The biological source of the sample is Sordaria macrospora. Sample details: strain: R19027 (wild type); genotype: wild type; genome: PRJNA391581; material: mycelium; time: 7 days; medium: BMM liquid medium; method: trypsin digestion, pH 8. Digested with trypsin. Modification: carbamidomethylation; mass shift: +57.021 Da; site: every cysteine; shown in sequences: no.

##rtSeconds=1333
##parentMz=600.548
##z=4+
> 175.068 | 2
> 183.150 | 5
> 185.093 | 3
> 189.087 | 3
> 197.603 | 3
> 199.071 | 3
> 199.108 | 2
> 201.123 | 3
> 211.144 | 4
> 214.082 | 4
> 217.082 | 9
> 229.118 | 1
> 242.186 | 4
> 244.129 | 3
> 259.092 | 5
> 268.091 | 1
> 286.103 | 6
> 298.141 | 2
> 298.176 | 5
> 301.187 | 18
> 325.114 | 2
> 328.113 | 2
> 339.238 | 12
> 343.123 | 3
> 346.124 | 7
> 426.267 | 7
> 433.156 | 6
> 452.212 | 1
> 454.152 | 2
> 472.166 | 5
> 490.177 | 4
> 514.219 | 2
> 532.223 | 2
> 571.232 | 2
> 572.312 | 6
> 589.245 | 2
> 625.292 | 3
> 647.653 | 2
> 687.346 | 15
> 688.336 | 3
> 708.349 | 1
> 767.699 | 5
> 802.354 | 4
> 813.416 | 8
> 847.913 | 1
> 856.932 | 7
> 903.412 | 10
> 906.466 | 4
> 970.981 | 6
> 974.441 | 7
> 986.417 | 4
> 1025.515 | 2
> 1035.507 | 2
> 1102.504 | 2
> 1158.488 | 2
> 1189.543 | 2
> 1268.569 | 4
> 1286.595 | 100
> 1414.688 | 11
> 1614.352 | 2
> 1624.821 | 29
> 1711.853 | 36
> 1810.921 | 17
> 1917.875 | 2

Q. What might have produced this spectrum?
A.
- VGSSEEVSPLKPSGAATDDRDGPK - 99%

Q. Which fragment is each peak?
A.
183.15,internal PL-CO
185.09,internal SP
189.09,internal SE-CO
199.07,internal SE-H2O
201.12,internal EV-CO
211.14,internal PL
217.08,internal SE
229.12,internal EV
242.19,internal LK
244.13,b3
259.09,internal EE
298.18,internal SPL
301.19,y3
328.11,internal SEE-H2O
339.24,internal PLK
346.12,internal SEE
426.27,internal SPLK
433.16,internal SSEE
452.21,y8^2+
571.23,b6-H2O
572.31,y5
589.25,b6
687.35,y6
847.91,b18-H2O^2+
903.41,y8
974.44,y9
1102.50,y11
1189.54,y12
1268.57,y13-H2O
1286.60,y13
1414.69,y14
1624.82,y16
1711.85,y17
1810.92,y18

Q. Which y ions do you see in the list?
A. y3, y5, y6, y8, y9, y11, y12, y13, y14, y16, y17 and y18.

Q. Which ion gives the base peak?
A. m/z 1286.595 represents y13, namely the last 13 residues (PSGAATDDRDGPK), charge 1+.

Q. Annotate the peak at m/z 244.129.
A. mz=244.129; ion=b3; description=the first 3 residues (VGS), charge 1+